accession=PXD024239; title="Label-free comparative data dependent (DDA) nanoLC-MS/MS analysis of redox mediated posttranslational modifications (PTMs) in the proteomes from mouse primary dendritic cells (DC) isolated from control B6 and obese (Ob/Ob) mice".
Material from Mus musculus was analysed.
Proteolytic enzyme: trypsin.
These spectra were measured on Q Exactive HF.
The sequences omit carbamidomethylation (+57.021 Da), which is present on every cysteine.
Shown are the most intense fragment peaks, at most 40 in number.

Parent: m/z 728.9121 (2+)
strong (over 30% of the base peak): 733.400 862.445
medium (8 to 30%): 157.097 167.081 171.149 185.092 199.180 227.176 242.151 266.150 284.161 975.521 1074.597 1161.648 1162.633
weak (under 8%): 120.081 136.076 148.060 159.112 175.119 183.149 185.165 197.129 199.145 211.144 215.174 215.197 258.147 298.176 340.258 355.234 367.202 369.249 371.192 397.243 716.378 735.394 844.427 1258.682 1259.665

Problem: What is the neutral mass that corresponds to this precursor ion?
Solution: From (m/z − 1.00728) × 2 we get 1455.810 Da.

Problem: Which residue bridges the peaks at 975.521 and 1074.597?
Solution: The separation is 99.076, consistent with valine (V) at residue mass 99.068.

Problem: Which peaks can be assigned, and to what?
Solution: 175.119 is y1, 733.400 is y7, 367.202 is y7++, 862.445 is y8, 975.521 is y9, 1074.597 is y10, 1258.682 is y12, 199.145 is b2, 716.378 is y7-NH3, 844.427 is y8-H2O, 171.149 is a2, 157.097 is int. PS-CO, 167.081 is int. PS-H2O, 185.092 is int. PS, 197.129 is int. VP, 266.150 is int. VPS-H2O, 284.161 is int. VPS, 397.243 is int. PSVI, 120.081 is imm F

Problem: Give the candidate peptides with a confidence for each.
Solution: VVPSVIEPSFGLGR, confident, 99%

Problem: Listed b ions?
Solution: b2.

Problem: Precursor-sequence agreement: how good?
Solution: m/z (calc) = 728.9116; error = +0.7 ppm.

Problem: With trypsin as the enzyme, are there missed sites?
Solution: None.

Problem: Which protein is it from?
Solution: Glycine--tRNA ligase (Gars1, Q9CZD3), residues 560 to 573.